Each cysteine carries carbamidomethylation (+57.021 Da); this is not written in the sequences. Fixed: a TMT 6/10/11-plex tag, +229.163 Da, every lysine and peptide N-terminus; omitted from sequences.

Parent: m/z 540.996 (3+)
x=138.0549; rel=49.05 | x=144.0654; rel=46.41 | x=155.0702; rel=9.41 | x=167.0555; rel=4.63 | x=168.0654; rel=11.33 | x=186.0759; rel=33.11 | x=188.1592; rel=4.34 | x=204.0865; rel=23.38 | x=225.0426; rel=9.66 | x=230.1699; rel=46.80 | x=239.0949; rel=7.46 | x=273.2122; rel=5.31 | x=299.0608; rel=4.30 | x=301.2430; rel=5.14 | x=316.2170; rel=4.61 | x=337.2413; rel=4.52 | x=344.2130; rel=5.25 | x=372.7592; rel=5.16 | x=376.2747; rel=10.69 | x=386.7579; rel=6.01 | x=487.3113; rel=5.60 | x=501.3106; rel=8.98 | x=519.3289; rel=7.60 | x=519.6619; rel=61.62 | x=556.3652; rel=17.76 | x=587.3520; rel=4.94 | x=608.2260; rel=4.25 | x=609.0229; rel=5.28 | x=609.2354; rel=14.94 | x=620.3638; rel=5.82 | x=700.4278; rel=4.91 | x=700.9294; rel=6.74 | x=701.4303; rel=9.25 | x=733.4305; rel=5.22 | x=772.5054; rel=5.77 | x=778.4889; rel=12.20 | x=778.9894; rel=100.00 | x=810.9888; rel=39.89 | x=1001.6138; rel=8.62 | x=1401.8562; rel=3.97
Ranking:
* NKATQPM(ox)K: 0.90
PTMs: oxidation on M7 | Theoretical neutral mass: 1619.9637 Da | Matched intensity: 35% | Backbone bonds with an ion: 4 of 7 | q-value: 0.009 | Protein match: Inactive C-alpha-formylglycine-generating enzyme 2 (SUMF2, Q8NBJ7) | Residues: 106-113 | Taxon: Homo sapiens | Precursor neutral mass: 1619.966 Da
Labelled peaks: [(230.17, "intact tag"), (316.22, "a1"), (344.21, "b1"), (376.27, "y1"), (386.76, "b3²⁺"), (501.31, "b5²⁺"), (519.66, "precursor-CH4SO³⁺"), (556.37, "y3-CH4SO"), (620.36, "y3"), (772.51, "b3"), (810.99, "precursor²⁺"), (1001.61, "b5")]

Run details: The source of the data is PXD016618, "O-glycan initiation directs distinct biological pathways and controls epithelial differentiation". The sample was taken from Homo sapiens. Sample details: run type: fraction series; strain: HaCaT; material: keratinocyte cell line; extract: Jacalin lectin enriched desialylated O-glycopeptides; method: TMT10plex, Orbitrap Fusion, HCD/ETD; mixed conditions: wild type, GALNT1 knockout, GALNT2 knockout, GALNT3 knockout (three clones each); fraction: high pH fraction 8. Enzyme used for proteolysis: trypsin.